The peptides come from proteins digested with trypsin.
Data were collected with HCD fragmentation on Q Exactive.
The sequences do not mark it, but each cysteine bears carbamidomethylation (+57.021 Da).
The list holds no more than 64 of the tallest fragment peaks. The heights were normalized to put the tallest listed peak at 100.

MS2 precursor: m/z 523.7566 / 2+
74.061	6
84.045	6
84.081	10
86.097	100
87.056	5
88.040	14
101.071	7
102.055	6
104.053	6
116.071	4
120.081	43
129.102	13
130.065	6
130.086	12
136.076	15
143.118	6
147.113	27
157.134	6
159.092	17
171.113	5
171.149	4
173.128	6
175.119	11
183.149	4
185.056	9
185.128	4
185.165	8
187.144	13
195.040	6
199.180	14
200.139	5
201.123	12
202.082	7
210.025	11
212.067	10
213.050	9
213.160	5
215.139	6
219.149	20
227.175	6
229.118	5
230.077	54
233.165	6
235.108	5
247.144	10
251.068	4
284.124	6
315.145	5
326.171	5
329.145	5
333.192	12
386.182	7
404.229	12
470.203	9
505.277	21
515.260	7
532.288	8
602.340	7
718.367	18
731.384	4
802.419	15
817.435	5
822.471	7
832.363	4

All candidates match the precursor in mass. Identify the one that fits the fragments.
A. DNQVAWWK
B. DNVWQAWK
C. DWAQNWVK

Answer: B
b and y ions that find a matching peak: 4 for A, 8 for B and 1 for C.

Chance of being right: 99%
Peaks accounted for: {"y1": 147.11, "y2": 333.19, "y3": 404.23, "y4": 532.29, "y5": 718.37, "y6": 817.44, "b2": 230.08, "b3": 329.15, "y1-H2O": 129.10, "y1-NH3": 130.09, "y4-NH3": 515.26, "b2-H2O": 212.07, "b2-NH3": 213.05, "a1": 88.04, "a2": 202.08, "internal WQA": 386.18, "Q-NH3 immonium": 84.05, "K-NH3 immonium": 84.08, "N immonium": 87.06, "Q immonium": 101.07, "W immonium": 159.09}